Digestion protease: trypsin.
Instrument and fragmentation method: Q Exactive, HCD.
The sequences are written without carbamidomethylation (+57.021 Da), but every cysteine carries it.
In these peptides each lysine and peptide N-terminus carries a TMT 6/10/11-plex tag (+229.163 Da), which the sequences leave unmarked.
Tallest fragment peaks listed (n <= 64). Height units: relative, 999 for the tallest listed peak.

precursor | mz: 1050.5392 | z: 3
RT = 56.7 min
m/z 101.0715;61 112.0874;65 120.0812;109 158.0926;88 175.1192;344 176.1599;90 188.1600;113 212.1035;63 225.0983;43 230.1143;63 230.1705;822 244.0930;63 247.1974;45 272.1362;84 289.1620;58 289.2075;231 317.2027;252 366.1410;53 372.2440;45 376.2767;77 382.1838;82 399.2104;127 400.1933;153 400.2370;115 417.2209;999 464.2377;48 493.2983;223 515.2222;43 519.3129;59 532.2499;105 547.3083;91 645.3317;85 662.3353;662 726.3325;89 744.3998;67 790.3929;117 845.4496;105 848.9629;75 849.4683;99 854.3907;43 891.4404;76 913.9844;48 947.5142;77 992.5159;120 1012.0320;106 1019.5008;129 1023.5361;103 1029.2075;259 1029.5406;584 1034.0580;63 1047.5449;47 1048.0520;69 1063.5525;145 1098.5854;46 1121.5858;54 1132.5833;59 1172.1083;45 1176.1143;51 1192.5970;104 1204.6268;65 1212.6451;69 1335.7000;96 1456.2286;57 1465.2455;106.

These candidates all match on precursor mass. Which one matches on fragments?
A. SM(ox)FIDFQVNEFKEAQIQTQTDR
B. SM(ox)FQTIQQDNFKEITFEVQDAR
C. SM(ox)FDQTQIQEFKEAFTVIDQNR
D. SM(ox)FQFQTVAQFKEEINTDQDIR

(C)

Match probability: 0.99
Fragment annotation:
417.2209 y3
230.1705 whole tag
662.3353 b4-CH4SO
1029.5406 precursor-CH4SO^3+ 13C
175.1192 y1
1029.2075 precursor-CH4SO^3+
317.2027 b1
289.2075 a1
400.1933 y3-NH3
1063.5525 y9
1019.5008 b7-CH4SO
399.2104 y3-H2O
992.5159 y8
790.3929 b5-CH4SO
400.2370 b2-CH4SO
120.0812 imm F
532.2499 y4
845.4496 y7
1192.5970 y10
849.4683 y12^2+ 13C
547.3083 b3-CH4SO
726.3325 b4
158.0926 y1-NH3
645.3317 y5
272.1362 y2-NH3
891.4404 b6-CH4SO
848.9629 y12^2+
1212.6451 y18^2+
744.3998 y6
112.0874 imm R-NH3
1034.0580 y15^2+
101.0715 imm Q
1132.5833 b8-CH4SO
289.1620 y2
464.2377 b2
854.3907 b5
515.2222 y4-NH3